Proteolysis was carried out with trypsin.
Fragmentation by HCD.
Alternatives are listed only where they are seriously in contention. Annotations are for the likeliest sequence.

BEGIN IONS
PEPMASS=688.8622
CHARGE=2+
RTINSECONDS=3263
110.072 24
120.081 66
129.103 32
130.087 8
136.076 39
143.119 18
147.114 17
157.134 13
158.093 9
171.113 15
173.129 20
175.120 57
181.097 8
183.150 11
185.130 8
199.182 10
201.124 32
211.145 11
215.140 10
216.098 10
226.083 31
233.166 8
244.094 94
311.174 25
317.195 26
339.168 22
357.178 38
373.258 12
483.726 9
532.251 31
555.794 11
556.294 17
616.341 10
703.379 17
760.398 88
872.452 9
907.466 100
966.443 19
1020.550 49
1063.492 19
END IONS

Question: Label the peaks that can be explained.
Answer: y1 +R at 175.120, y3 +AA at 317.195, y6 +AID at 616.341, y7 +S at 703.379, y8 +G at 760.398, y9 +F at 907.466, y10 +L at 1020.550, b2 +EN at 244.094, b3 +I at 357.178, y1-NH3 at 158.093, b2-H2O at 226.083, b3-H2O at 339.168, a2 at 216.098, int. AI-CO at 157.134, int. AI at 185.130, F immonium at 120.081

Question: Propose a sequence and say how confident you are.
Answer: {"ENILFGSAIDAAR": "high, 99%"}

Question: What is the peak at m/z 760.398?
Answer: The signal at m/z 760.398 corresponds to y8, namely the last 8 residues (GSAIDAAR), charge 1+.